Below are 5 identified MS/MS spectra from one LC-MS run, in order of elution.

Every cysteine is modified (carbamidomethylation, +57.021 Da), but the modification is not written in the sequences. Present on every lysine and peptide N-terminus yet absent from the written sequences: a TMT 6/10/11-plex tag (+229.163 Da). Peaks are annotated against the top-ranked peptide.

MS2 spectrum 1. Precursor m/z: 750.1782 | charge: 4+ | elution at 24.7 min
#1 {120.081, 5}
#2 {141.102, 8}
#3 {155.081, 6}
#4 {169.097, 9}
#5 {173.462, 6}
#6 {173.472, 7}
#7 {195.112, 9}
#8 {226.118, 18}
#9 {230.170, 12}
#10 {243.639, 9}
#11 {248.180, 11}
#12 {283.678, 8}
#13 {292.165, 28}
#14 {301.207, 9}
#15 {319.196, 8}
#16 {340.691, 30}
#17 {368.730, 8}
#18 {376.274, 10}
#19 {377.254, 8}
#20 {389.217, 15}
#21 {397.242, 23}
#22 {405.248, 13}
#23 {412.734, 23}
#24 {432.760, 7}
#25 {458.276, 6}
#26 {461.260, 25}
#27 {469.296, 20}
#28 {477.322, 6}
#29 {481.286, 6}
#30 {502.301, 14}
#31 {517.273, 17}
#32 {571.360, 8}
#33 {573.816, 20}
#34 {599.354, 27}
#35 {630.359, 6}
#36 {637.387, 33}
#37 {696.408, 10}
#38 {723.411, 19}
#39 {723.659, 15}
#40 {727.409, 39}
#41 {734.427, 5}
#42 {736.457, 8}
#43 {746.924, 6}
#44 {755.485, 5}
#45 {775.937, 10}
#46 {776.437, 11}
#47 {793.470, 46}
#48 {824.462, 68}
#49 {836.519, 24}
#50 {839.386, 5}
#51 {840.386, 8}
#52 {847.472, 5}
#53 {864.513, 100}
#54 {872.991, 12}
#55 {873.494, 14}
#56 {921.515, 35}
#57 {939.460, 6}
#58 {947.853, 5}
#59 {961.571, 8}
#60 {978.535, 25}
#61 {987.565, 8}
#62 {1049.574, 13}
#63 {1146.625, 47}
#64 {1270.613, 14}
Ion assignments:
mz,ion
517.273,y5
630.359,y6
727.409,y7
824.462,y8
412.734,y8^2
921.515,y9
461.260,y9^2
978.535,y10
1049.574,y11
1146.625,y12
573.816,y12^2
775.937,y16^2
872.991,y18^2
301.207,b1
469.296,b3
637.387,b5
736.457,b6
793.470,b7
864.513,b8
961.571,b9
836.519,a8
141.102,internal-PA-CO
155.081,internal-GP
169.097,internal-PA
195.112,internal-PP
226.118,internal-GAP
292.165,internal-PPP
389.217,internal-PPPP
405.248,internal-PPPI
502.301,internal-PPPPI
599.354,internal-PPPPPI
230.170,intact tag
776.437,y16^2 M+1
873.494,y18^2 M+1
Sequence: APAPAVGAPPPPPPPPPIPAGPPPIPSSAR isolated at M+1
Est. probability: 99%
Explained intensity: 74%

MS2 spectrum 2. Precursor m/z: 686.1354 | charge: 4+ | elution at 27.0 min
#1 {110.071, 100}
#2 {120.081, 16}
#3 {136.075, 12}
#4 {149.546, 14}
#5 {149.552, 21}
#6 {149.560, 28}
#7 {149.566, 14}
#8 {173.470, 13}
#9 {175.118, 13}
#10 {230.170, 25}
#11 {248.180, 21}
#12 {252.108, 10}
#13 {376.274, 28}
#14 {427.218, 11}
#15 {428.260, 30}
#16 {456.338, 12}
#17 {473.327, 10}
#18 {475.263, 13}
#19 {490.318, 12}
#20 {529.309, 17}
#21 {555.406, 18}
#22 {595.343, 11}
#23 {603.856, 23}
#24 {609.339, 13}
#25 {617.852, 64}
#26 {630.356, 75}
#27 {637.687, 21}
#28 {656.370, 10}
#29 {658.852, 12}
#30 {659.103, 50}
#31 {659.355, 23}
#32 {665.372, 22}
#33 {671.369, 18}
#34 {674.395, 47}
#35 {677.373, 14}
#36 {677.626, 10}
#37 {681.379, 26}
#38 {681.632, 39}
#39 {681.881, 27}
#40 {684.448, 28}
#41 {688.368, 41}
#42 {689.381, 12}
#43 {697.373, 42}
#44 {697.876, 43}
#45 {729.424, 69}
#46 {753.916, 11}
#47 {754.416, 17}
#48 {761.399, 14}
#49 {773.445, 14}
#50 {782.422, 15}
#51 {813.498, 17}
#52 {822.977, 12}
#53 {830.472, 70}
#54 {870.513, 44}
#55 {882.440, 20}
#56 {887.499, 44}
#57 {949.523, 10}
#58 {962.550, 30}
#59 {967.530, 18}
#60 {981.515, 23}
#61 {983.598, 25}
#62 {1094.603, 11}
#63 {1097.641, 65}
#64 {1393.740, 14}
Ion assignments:
mz,ion
175.118,y1
428.260,y4
529.309,y5
630.356,y6
729.424,y7
830.472,y8
967.530,y9
1393.740,y13
697.373,y13^2
753.916,y14^2
456.338,b2
555.406,b3
684.448,b4
813.498,b5
870.513,b6
983.598,b7
1097.641,b8
617.852,b9^2
674.395,b10^2
773.445,b12^2
822.977,b13^2
887.499,b14^2
637.687,b15^3
671.369,b16^3
949.523,y9-H2O
475.263,y9-H2O^2
688.368,y13-H2O^2
609.339,b9-NH3^2
681.379,prec-H2O^4
681.632,prec-NH3^4
252.108,internal-NH
427.218,internal-PTVE
110.071,imm H
230.170,intact tag
681.881,prec-NH3^4 M+1
697.876,y13^2 M+1
754.416,y14^2 M+1
Sequence: LLVEEGLNHLPTVEHTVTTPVGR isolated at M+1
Est. probability: 99%
Explained intensity: 70%

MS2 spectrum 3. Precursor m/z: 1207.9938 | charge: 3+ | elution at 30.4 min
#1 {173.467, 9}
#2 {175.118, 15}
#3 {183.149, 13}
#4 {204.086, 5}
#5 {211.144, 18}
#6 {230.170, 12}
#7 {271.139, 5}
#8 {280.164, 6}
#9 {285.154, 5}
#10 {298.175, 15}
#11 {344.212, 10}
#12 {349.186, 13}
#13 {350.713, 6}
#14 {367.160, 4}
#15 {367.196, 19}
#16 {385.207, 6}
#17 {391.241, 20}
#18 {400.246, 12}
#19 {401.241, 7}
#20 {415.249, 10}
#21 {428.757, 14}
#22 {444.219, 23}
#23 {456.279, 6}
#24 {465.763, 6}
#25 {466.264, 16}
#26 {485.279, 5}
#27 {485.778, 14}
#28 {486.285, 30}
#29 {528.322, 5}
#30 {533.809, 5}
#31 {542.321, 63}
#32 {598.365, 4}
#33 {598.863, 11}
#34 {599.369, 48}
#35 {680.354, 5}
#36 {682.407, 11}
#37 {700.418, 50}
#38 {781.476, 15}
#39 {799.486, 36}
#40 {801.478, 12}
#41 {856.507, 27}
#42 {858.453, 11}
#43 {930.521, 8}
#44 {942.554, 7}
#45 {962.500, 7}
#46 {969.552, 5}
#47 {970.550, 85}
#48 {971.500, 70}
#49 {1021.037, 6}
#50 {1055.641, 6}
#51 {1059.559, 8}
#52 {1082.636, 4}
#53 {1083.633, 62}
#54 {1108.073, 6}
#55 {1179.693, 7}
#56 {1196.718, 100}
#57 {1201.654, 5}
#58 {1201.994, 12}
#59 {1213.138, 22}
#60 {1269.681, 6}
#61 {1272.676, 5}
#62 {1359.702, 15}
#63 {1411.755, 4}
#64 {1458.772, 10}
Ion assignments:
mz,ion
175.118,y1
444.219,y4
801.478,y5
401.241,y5^2
930.521,y6
465.763,y6^2
1059.559,y7
1272.676,y9
1359.702,y10
680.354,y10^2
1458.772,y11
858.453,y14^2
971.500,y16^2
1021.037,y17^2
1108.073,y19^2
1213.138,y21^2
1269.681,y22^2
1411.755,y25^2
344.212,b1
415.249,b2
486.285,b3
599.369,b4
700.418,b5
799.486,b6
856.507,b7
970.550,b8
1083.633,b9
1196.718,b10
962.500,y16-H2O^2
682.407,b5-H2O
781.476,b6-H2O
1179.693,b10-NH3
942.554,a8
1055.641,a9
1201.654,prec-H2O^3
1201.994,prec-NH3^3
183.149,internal-LP-CO
211.144,internal-LP
271.139,internal-VGN
280.164,internal-PLS-H2O
285.154,internal-GNI
298.175,internal-PLS
385.207,internal-PLSS
230.170,intact tag
466.264,y6^2 M+1
Sequence: NAALTVGNILPLSSVPEGTVVSNVEEKPGDR isolated at M+1
Est. probability: 99%
Explained intensity: 79%

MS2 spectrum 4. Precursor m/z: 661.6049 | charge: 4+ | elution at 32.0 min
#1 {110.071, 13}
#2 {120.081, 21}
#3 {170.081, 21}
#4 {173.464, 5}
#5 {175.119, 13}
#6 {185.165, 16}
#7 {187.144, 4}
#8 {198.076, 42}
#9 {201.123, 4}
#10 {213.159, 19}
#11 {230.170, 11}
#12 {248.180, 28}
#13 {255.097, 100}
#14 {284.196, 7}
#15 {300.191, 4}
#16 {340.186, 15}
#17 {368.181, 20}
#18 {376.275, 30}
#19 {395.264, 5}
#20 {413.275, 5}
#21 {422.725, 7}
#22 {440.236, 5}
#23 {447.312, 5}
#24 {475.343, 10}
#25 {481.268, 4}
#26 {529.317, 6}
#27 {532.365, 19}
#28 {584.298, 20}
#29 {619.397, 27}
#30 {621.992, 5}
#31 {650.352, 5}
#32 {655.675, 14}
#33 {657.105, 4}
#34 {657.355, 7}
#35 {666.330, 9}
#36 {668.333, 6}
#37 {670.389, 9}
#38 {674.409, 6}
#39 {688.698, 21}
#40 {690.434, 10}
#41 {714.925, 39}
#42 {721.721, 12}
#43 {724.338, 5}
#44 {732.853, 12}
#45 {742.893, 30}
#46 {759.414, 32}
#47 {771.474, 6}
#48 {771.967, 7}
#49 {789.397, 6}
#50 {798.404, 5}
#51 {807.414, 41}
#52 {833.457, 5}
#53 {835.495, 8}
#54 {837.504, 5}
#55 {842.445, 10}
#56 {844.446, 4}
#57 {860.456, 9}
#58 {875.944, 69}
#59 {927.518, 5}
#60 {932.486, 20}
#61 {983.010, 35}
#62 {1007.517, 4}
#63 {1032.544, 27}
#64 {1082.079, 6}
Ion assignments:
mz,ion
376.275,y1
475.343,y2
532.365,y3
619.397,y4
690.434,y5
837.504,y6
1007.517,b7
120.081,imm F
230.170,intact tag
Sequence: VYGMNNVQAEELVEFASGVK isolated at M+1
Est. probability: 90%
Explained intensity: 14%

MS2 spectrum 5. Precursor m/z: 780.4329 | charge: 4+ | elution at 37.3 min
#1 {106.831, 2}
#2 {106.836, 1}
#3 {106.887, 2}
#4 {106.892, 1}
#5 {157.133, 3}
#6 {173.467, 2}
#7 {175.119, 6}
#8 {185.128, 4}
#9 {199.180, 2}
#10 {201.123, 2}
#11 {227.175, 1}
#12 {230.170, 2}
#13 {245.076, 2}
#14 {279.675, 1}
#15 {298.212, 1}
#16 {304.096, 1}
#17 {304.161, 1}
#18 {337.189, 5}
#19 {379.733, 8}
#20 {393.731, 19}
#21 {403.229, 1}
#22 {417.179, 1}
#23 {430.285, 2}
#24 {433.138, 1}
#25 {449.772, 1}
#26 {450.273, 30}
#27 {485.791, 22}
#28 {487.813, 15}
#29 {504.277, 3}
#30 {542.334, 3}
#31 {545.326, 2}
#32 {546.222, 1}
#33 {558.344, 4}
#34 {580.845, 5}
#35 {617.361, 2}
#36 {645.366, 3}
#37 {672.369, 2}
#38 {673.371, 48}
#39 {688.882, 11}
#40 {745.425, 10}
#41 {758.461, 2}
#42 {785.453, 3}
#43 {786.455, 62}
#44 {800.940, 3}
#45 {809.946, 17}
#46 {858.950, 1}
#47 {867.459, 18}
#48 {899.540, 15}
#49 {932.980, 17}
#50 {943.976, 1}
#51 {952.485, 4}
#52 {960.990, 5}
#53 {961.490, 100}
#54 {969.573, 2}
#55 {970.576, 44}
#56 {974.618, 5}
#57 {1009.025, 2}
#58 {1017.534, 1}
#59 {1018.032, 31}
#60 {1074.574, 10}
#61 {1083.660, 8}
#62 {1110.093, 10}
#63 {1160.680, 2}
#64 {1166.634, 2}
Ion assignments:
mz,ion
175.119,y1
304.161,y2
403.229,y3
504.277,y4
617.361,y5
974.618,y6
487.813,y6^2
545.326,y7^2
1160.680,y8
580.845,y8^2
645.366,y9^2
688.882,y10^2
745.425,y11^2
809.946,y12^2
867.459,y13^2
932.980,y14^2
961.490,y15^2
1018.032,y16^2
1074.574,y17^2
1110.093,y18^2
1166.634,y19^2
430.285,b2
558.344,b3
673.371,b4
786.455,b5
899.540,b6
970.576,b7
1083.660,b8
800.940,y12-H2O^2
858.950,y13-NH3^2
952.485,y15-H2O^2
1009.025,y16-H2O^2
758.461,a5
157.133,internal-IA-CO
185.128,internal-IA
199.180,internal-II-CO
201.123,internal-LS
227.175,internal-II
245.076,internal-DE
298.212,internal-IIA
304.096,internal-GMD
417.179,internal-LGMD
433.138,internal-GMDE
230.170,intact tag
Sequence: SLQDIIAILGMDELSEADKLTVER isolated at M+1
Est. probability: 99%
Explained intensity: 81%

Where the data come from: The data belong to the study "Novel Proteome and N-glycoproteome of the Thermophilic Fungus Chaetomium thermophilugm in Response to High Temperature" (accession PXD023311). The specimen is from Thermochaetoides thermophila. Conditions of this sample: strain: CGMCC 3.17990; material: mycelium; medium: CCM medium; time: 3 days growth; temperature: 30, 50 and 55 °C mixed in one TMT set; fraction: 6. The protease here was trypsin. Which instrument and fragmentation? Q Exactive Plus and HCD.